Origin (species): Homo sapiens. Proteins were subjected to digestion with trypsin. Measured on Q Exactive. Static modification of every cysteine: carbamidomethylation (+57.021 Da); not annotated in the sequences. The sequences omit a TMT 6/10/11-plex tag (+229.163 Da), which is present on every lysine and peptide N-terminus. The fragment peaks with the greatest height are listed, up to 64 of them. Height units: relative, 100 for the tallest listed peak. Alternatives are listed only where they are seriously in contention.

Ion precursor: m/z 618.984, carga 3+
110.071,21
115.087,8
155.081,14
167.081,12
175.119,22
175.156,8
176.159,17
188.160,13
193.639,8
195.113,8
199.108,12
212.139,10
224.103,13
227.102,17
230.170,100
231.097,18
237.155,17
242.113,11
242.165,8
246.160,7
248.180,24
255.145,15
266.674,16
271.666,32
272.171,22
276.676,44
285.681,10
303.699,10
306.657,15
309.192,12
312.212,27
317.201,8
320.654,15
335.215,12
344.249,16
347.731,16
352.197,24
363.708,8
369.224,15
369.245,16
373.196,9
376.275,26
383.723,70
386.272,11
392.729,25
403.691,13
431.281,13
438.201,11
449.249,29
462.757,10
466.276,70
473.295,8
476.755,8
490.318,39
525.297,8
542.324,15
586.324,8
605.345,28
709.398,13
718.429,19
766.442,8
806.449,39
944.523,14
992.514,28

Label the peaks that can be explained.
175.119 y1
193.639 b1++
224.103 internal PGS-H2O
230.170 tag ion
242.113 internal PGS
242.165 b2++
255.145 y2-NH3
272.171 y2
276.676 b3-H3PO4++
352.197 y3-NH3
369.224 y3
386.272 b1
449.249 y4-NH3
466.276 y4
586.324 precursor-H3PO4+++
709.398 y7
806.449 y8
992.514 y10

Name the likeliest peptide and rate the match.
{"RPS(ph)VNGEPGSVPPPR": "99%"}